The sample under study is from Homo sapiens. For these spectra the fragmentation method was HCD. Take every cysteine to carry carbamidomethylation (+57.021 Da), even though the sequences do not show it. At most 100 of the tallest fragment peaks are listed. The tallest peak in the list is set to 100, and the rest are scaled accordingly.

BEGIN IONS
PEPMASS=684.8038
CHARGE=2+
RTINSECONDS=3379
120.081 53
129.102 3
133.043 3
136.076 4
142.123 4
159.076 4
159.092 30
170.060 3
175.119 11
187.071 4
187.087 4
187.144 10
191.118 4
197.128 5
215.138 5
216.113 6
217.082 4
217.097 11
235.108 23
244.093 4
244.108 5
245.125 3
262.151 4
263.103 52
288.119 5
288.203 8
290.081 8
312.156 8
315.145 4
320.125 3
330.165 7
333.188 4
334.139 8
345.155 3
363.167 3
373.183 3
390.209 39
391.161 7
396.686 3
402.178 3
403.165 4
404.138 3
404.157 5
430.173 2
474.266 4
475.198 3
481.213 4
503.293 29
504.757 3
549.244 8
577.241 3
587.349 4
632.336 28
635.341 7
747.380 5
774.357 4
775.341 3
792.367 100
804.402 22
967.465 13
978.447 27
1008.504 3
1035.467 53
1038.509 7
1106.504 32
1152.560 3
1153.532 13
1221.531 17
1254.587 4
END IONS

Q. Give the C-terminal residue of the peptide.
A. R, that is, arginine.

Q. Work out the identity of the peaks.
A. [(175.12, "y1"), (262.15, "y2"), (333.19, "y3"), (390.21, "y4"), (503.29, "y5"), (632.34, "y6"), (792.37, "y7"), (396.69, "y7^2+"), (978.45, "y8"), (1035.47, "y9"), (1106.50, "y10"), (1221.53, "y11"), (263.10, "b2"), (334.14, "b3"), (391.16, "b4"), (577.24, "b5"), (245.13, "y2-NH3"), (373.18, "y4-NH3"), (774.36, "y7-H2O"), (775.34, "y7-NH3"), (481.21, "y8-NH3^2+"), (235.11, "a2"), (363.17, "a4"), (549.24, "a5"), (159.08, "internal-AS"), (187.07, "internal-DA"), (216.11, "internal-GW-CO"), (244.09, "internal-DAG"), (244.11, "internal-GW"), (290.08, "internal-CE"), (315.15, "internal-AGW"), (403.17, "internal-CEI"), (404.14, "internal-GWC"), (430.17, "internal-DAGW"), (120.08, "immonium F"), (133.04, "immonium C(cam)"), (159.09, "immonium W")]

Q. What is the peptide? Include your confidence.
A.
* FDAGWCEIGASR (secure, 99%)